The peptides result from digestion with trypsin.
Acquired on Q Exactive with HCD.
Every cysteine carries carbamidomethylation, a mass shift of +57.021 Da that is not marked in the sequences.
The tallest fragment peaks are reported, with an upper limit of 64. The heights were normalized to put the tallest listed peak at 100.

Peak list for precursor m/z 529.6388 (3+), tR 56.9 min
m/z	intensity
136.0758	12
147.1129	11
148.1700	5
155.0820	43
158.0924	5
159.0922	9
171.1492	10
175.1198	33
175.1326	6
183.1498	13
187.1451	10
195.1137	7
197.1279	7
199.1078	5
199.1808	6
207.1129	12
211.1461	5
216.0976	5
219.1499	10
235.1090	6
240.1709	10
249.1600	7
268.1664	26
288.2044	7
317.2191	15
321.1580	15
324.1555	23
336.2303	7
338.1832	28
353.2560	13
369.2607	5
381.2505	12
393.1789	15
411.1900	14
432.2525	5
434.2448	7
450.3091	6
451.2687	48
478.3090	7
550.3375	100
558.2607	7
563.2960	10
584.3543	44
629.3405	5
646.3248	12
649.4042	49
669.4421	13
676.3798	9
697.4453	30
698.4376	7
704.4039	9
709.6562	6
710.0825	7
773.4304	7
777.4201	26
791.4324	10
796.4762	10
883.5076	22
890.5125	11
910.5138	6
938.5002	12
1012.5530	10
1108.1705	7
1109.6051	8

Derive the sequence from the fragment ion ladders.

In neutral form, the 3+ precursor at m/z 529.6388 has a mass of 1585.895 Da.

y-ion ladder, read starting at the C-terminus, from H2O plus a proton (19.018):
y1 175.1198: +156.1020 = R
y2 338.1832: +163.0634 = Y
y3 451.2687: +113.0855 = L/I
y4 550.3375: +99.0688 = V
y5 649.4042: +99.0667 = V
y6 796.4762: +147.0720 = F
y7 883.5076: +87.0314 = S
y8 1012.5530: +129.0454 = E
y9 1109.6051: +97.0521 = P
Step from the final y ion to the whole peptide (MH+): 477.30 = residues not identified by this step

b series (read from the N-terminus; start 1.007, a proton):
b2 155.0820: +154.0747 = possibly G + P (order not shown)
b3 268.1664: +113.0844 = L/I
b4 381.2505: +113.0841 = L/I
b5 478.3090: +97.0585 = P
b7 704.4039: +226.0949 = possibly E + P (order not shown)
b8 791.4324: +87.0285 = S
b9 938.5002: +147.0678 = F

Result: [154.0747]LLPPESFVVLYR, incomplete where a mass is shown. Mass does not tell L from I, so L stands for either.

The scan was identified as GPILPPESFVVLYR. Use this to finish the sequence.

The gap of 154.0747 is GP, calculated 154.074.
The peptide's calculated mass is 1585.887 Da.

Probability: 99%
Marked peaks:
  175.1198 y1 +R
  338.1832 y2 +Y
  451.2687 y3 +L
  550.3375 y4 +V
  649.4042 y5 +V
  796.4762 y6 +F
  883.5076 y7 +S
  1012.5530 y8 +E
  1109.6051 y9 +P
  155.0820 b2 +GP
  268.1664 b3 +I
  381.2505 b4 +L
  478.3090 b5 +P
  704.4039 b7 +PE
  791.4324 b8 +S
  938.5002 b9 +F
  158.0924 y1-NH3
  321.1580 y2-NH3
  434.2448 y3-NH3
  773.4304 b8-H2O
  240.1709 a3
  353.2560 a4
  450.3091 a5
  910.5138 a9
  183.1498 internal PI-CO
  195.1137 internal PP
  207.1129 internal SF-CO
  211.1461 internal PI
  235.1090 internal SF
  324.1555 internal PPE
  411.1900 internal PPES
  558.2607 internal PPESF
  136.0758 immonium Y
Looks chimeric with: RIVSQLLTLMDGLK (3+, m/z 529.65): y1 147.1129, y3 317.2191, b3 369.2607, b5 584.3543, y7 777.4201